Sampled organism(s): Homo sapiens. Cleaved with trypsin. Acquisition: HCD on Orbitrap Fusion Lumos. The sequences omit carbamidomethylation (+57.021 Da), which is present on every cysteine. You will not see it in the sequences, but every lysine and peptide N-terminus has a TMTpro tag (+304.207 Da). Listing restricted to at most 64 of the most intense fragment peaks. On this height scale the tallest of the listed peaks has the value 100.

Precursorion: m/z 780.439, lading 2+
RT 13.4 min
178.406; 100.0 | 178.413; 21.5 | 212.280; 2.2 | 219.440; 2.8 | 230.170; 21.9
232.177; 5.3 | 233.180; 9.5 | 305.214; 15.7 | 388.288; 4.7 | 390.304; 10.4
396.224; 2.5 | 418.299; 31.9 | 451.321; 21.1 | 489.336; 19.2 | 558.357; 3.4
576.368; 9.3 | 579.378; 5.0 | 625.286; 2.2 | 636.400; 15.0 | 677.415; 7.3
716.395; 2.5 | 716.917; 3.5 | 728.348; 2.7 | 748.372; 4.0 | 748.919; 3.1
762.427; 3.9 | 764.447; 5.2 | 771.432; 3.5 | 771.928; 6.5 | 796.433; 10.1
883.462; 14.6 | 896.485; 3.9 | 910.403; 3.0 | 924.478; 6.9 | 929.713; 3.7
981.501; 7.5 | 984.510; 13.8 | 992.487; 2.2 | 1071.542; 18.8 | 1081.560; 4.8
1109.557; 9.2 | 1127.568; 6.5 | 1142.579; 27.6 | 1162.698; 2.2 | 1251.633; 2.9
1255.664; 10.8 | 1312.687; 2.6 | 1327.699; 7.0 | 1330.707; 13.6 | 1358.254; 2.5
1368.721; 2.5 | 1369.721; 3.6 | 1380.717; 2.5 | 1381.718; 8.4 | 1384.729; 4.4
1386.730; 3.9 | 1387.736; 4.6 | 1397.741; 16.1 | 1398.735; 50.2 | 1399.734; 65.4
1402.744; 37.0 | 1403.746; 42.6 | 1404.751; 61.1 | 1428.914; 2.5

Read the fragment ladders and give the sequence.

The neutral mass is 1558.863 Da for the 2+ precursor at m/z 780.439.

The y series is read from the C-terminus and starts from water plus a proton (19.018):
y1 451.321: +432.303 = K(+304.21)
y2 579.378: +128.057 = Q
y3 636.400: +57.022 = G
y4 796.433: +160.033 = C(+57.02)
y5 883.462: +87.029 = S
y6 984.510: +101.048 = T
y7 1071.542: +87.032 = S
y8 1142.579: +71.037 = A
From the last y ion up to MH+: 417.29 = L/I with the terminal +304.21

b series, reading in from the N-terminus, initial value a proton (1.007):
b1 418.299: +417.292 = L/I with the terminal +304.21
b2 489.336: +71.037 = A
b3 576.368: +87.032 = S
b4 677.415: +101.047 = T
b5 764.447: +87.032 = S
b6 924.478: +160.031 = C(+57.02)
b7 981.501: +57.023 = G
b8 1109.557: +128.056 = Q
From the final b ion to the full peptide (MH+, water subtracted): 432.30 = K(+304.21)

LASTSCGQK is the matched peptide, and its calculated mass is 1558.863 Da. Telling L from I takes more than these masses.

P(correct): 0.99
Marked peaks:
305.214 → cleaved tag
390.304 → a1
418.299 → b1
451.321 → y1
489.336 → b2
558.357 → b3-H2O
576.368 → b3
579.378 → y2
636.400 → y3
677.415 → b4
764.447 → b5
771.432 → p-H2O++
771.928 → p-NH3++
796.433 → y4
883.462 → y5
896.485 → a6
924.478 → b6
981.501 → b7
984.510 → y6
1071.542 → y7
1081.560 → a8
1109.557 → b8
1142.579 → y8